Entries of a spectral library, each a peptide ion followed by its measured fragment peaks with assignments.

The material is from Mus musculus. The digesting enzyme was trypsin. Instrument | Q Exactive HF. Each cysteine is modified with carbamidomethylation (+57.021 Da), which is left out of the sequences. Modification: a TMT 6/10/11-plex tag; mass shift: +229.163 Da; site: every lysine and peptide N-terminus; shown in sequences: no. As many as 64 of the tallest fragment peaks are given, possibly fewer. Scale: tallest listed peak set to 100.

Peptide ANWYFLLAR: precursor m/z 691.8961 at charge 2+
120.081	30	F immonium
132.077	5	?
133.043	8	?
136.076	23	Y immonium
155.082	6	?
158.093	10	y1-NH3
159.092	7	W immonium
169.134	5	?
171.077	3	?
173.129	5	?
175.119	31	y1
175.156	3	?
186.153	7	?
188.160	12	?
197.129	3	?
198.076	16	?
226.082	6	?
229.130	3	y2-NH3
230.170	100	intact tag
240.098	5	?
243.109	8	?
248.181	15	?
268.165	3	?
273.212	9	a1
301.207	17	b1
311.160	3	?
315.259	7	?
317.202	3	?
343.254	7	?
376.275	27	?
388.240	5	?
400.275	12	?
415.250	12	b2
442.277	6	?
464.193	6	NWY internal
473.329	10	?
489.250	9	?
490.318	5	?
501.323	7	?
504.334	6	?
512.339	3	?
539.331	7	?
551.302	8	?
556.365	3	?
560.288	8	?
561.355	9	?
573.334	7	a3
601.329	15	b3
616.351	33	?
619.394	5	y5
627.402	7	?
631.324	18	?
658.409	28	?
685.370	8	?
702.394	3	?
703.383	24	?
710.282	3	?
736.397	6	a4
744.409	7	?
764.393	22	b4
816.466	7	?
911.461	16	b5
937.427	6	?
1225.651	10	?
Chance of being right: 0.99

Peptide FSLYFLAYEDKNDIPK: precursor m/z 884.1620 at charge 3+
120.081	12	F immonium
136.076	16	Y immonium
158.136	2	?
173.150	3	?
175.157	3	?
186.153	7	?
188.160	9	?
229.167	3	?
230.170	100	intact tag
248.181	9	?
283.143	2	YF-CO internal
296.148	2	?
311.139	3	YF internal
313.243	4	?
315.259	2	?
317.202	2	?
329.239	6	?
332.198	2	FLA internal
343.254	6	?
349.243	16	a1
364.187	6	SLY internal
376.276	29	y1
377.239	19	b1
436.277	3	a2
446.260	3	b2-H2O
458.281	6	?
464.271	31	b2
473.329	72	y2
493.244	2	?
549.360	14	a3
577.356	25	b3
586.413	15	y3
586.873	7	y6^2
587.336	11	DKN internal
644.387	2	y7^2
644.890	2	y7^2 isotope
658.398	11	?
682.420	2	?
700.407	21	?
702.361	3	DKND internal
710.228	6	?
712.423	3	a4
740.418	27	b4
771.445	12	?
831.055	2	?
831.403	2	?
887.487	23	b5
932.051	2	?
994.467	7	?
1000.570	13	b6
1033.037	9	b13^2
1065.503	7	?
1071.608	7	b7
1178.594	3	?
1478.744	2	b10
Chance of being right: 0.99

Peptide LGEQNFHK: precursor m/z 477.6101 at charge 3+
120.081	37	F immonium
136.076	5	?
156.077	4	?
173.150	5	?
175.119	4	?
175.156	3	?
176.160	4	?
183.149	2	?
186.153	4	?
187.071	3	GE internal
188.160	6	?
209.140	10	?
221.103	3	?
229.167	5	?
230.170	100	intact tag
237.168	4	?
248.181	13	?
257.140	3	FH-CO internal
257.171	17	y2^2
285.134	4	FH internal
313.243	4	?
315.259	10	a1
317.202	3	?
320.694	11	?
331.254	3	?
334.691	10	?
337.130	3	?
343.254	17	b1
345.197	5	?
359.249	3	y1-NH3
361.211	4	?
375.272	3	?
376.276	85	y1
386.260	5	?
400.275	15	b2
414.291	5	?
430.286	2	?
432.248	4	?
433.297	3	?
458.281	4	?
473.328	14	?
485.328	9	?
489.359	6	?
501.323	10	a3
513.335	20	y2
515.302	8	?
523.344	12	?
529.319	29	b3
546.345	13	?
556.365	7	?
576.301	3	?
616.350	4	?
629.382	7	a4
637.914	4	?
644.346	9	?
657.377	16	b4
660.403	4	y3
661.372	4	?
705.344	6	?
726.398	4	?
743.425	8	a5
771.419	17	b5
772.402	7	?
890.495	5	?
Chance of being right: 0.99

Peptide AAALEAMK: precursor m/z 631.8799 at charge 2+
120.081	7	?
136.076	4	?
156.077	4	?
156.123	3	?
158.136	2	?
159.092	2	?
169.097	1	?
173.150	8	?
175.119	4	?
176.160	6	?
186.153	11	?
188.160	8	?
212.538	2	?
212.545	5	?
213.087	3	?
221.160	3	?
222.157	2	?
229.167	3	?
230.170	100	intact tag
243.134	2	LE internal
248.181	13	?
256.165	2	AAL internal
273.212	19	a1
301.207	30	b1
313.244	3	?
314.171	3	ALE internal
315.259	2	?
331.217	2	?
343.254	2	?
344.249	10	a2
352.200	2	?
359.213	2	?
367.229	2	?
372.244	35	b2
376.275	31	y1
385.208	2	AALE internal
400.275	2	?
415.286	9	a3
423.238	2	?
443.281	42	b3
456.244	2	?
460.260	3	?
473.328	1	?
503.303	2	?
507.316	16	y2
513.360	2	?
528.370	4	a4
531.297	2	?
556.365	22	b4
578.353	20	y3
657.414	6	a5
685.408	30	b5
689.385	2	y4-H2O
707.396	11	y4
728.451	2	a6
756.445	17	b6
820.480	8	y5
887.483	3	b7
891.516	6	y6
962.554	5	y7
1033.590	3	?
1104.628	5	?
1105.626	8	?
1107.637	10	?
Chance of being right: 0.99